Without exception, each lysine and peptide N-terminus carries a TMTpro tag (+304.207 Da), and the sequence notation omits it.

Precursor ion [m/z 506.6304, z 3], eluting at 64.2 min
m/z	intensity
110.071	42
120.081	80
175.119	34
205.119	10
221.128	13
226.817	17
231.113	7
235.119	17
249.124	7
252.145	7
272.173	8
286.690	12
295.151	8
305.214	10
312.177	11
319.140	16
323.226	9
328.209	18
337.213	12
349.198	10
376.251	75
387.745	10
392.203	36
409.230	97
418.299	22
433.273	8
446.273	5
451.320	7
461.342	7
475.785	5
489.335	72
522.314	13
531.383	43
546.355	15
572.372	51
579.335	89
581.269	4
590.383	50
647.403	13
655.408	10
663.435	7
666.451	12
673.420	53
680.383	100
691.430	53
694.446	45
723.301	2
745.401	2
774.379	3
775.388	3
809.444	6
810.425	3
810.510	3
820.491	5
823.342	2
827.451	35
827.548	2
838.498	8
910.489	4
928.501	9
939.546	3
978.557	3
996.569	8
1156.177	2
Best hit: ALTTFTGLPHR - near certain
PTMs: only the fixed ones; Molecular formula: C63[13C]7H113N17[15N]2O18; Monoisotopic mass: 1516.8687 Da; Precursor error: +0.5 ppm; Share of listed intensity explained: 76%; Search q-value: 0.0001; Observed mass: 1516.869 Da; Order not fixed by the main ion series: none
Assigned peaks:
110.071	42	H immonium
120.081	80	F immonium
175.119	34	y1
205.119	10	y3^2+
221.128	13	int TF-CO
226.817	17	unassigned
231.113	7	int TF-H2O
235.119	17	int PH
249.124	7	int TF
252.145	7	unassigned
272.173	8	unassigned
286.690	12	unassigned
295.151	8	y2-NH3
305.214	10	tag ion
312.177	11	y2
319.140	16	unassigned
323.226	9	unassigned
328.209	18	unassigned
337.213	12	unassigned
349.198	10	unassigned
376.251	75	b1
387.745	10	unassigned
392.203	36	y3-NH3
409.230	97	y3
418.299	22	unassigned
433.273	8	unassigned
446.273	5	unassigned
451.320	7	unassigned
461.342	7	a2
475.785	5	unassigned
489.335	72	b2
522.314	13	y4
531.383	43	unassigned
546.355	15	unassigned
572.372	51	b3-H2O
579.335	89	y5
581.269	4	unassigned
590.383	50	b3
647.403	13	unassigned
655.408	10	unassigned
663.435	7	a4
666.451	12	unassigned
673.420	53	b4-H2O
680.383	100	y6
691.430	53	b4
694.446	45	unassigned
723.301	2	unassigned
745.401	2	unassigned
774.379	3	unassigned
775.388	3	unassigned
809.444	6	y7-H2O
810.425	3	y7-NH3
810.510	3	unassigned
820.491	5	b5-H2O
823.342	2	unassigned
827.451	35	y7
827.548	2	unassigned
838.498	8	b5
910.489	4	y8-H2O
928.501	9	y8
939.546	3	b6
978.557	3	b7-H2O
996.569	8	b7
1156.177	2	unassigned

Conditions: The protein sample was treated with trypsin for digestion. Note that the instrument was Orbitrap Fusion Lumos.